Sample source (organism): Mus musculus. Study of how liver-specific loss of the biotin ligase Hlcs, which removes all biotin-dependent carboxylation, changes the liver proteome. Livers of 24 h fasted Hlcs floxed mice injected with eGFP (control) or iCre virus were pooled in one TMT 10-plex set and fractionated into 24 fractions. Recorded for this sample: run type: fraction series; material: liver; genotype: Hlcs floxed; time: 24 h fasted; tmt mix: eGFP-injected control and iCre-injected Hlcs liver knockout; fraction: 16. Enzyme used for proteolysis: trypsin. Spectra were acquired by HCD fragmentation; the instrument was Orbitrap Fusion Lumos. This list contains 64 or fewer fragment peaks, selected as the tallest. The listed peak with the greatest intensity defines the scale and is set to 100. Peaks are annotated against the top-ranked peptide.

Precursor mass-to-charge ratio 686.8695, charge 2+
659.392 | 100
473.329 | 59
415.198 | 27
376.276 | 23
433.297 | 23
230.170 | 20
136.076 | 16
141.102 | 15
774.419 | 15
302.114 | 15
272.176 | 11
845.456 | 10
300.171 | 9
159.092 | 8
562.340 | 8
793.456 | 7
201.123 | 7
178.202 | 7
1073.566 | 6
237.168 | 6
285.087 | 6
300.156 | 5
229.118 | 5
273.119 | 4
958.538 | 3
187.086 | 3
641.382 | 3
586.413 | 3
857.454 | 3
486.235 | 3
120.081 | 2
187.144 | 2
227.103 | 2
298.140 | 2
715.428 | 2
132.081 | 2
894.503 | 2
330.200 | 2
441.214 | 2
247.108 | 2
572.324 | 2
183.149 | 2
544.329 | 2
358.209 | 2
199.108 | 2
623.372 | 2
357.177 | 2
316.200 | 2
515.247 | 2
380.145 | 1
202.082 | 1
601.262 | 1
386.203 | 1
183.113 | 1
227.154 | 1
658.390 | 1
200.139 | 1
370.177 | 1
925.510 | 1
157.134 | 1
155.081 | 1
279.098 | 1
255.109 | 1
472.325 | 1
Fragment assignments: 376.276 -> y(1) | 433.297 -> y(2) | 562.340 -> y(3) | 659.392 -> y(4) | 774.419 -> y(5) | 845.456 -> y(6) | 958.538 -> y(7) | 1073.566 -> y(8) | 300.171 -> b(2) | 415.198 -> b(3) | 544.329 -> y(3)-H2O | 641.382 -> y(4)-H2O | 272.176 -> a(2) | 199.108 -> internal PE-CO | 201.123 -> internal DL-CO | 227.103 -> internal PE | 229.118 -> internal DL | 300.156 -> internal DLA | 302.114 -> internal WD | 486.235 -> internal WDLA | 159.092 -> immonium W | 230.170 -> whole tag
Candidates, best first:
1. IWDLADPEGK(tmt) (confident, 99%)
Modified residues: a TMT 6/10/11-plex tag on K10 | Formula: C60[13C]4H98N13[15N]O19 | Precursor mass error: +0.5 ppm | Intensity explained: 63% | Species: Mus musculus | Measured neutral mass: 1371.724 Da | Residues the ladder does not order: I1-W2